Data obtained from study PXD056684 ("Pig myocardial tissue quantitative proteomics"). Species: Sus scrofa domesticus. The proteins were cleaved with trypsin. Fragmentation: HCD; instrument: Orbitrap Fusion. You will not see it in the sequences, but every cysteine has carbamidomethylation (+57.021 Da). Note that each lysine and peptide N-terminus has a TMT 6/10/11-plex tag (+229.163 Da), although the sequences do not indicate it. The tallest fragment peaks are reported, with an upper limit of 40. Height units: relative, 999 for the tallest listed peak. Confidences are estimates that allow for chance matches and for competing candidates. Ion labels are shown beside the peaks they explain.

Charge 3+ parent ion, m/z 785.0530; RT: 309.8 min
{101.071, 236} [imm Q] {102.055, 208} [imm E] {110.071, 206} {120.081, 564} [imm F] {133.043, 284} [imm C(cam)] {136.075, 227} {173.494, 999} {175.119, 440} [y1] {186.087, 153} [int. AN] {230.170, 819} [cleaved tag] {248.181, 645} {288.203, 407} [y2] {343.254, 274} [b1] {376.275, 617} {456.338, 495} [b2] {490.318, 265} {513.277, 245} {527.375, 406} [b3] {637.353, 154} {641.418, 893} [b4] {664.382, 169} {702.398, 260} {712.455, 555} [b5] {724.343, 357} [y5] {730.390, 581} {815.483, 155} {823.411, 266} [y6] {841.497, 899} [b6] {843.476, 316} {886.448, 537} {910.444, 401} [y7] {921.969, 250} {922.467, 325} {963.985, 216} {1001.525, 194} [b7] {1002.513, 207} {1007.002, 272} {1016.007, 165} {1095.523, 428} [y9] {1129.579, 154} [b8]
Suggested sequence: LLANAECQEGQSVCFEIR (0.99)
Mods: only the fixed ones | Formula: C96[13C]4H162N27[15N]O33S2 | Calculated monoisotopic mass: 2352.1405 Da | Explained intensity: 55% | Residues the ladder does not order: G10-Q11, C14-E16